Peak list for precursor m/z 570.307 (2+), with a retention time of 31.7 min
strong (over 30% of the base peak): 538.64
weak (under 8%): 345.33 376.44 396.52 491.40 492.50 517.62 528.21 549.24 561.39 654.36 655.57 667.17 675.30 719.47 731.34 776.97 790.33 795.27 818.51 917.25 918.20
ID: [TMT6plex]-DFVQVM[Oxidation]R [0.85]
Chemical formula: C47[13C]4H83N12[15N]O14S; Share of listed intensity explained: 4%; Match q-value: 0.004; Protein: DNA-dependent protein kinase catalytic subunit (PRKDC, P78527); Protein positions: 2419-2425
What each peak is:
b4 719.47
b5 818.51
p-H2O(2+) 561.39

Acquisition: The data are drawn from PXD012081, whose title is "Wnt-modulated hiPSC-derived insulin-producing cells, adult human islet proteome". The sample analysed here came from Homo sapiens. Sample details: run type: fraction series; material: hiPSC-derived pancreatic endocrine cells and adult pancreatic islets (mixed in TMT pool); extract: basic pH reversed-phase peptide fraction. The proteins had been digested by trypsin. Instrument used: Orbitrap Fusion. Fragmentation used: CID. Fragment tolerance: 0.5 m/z.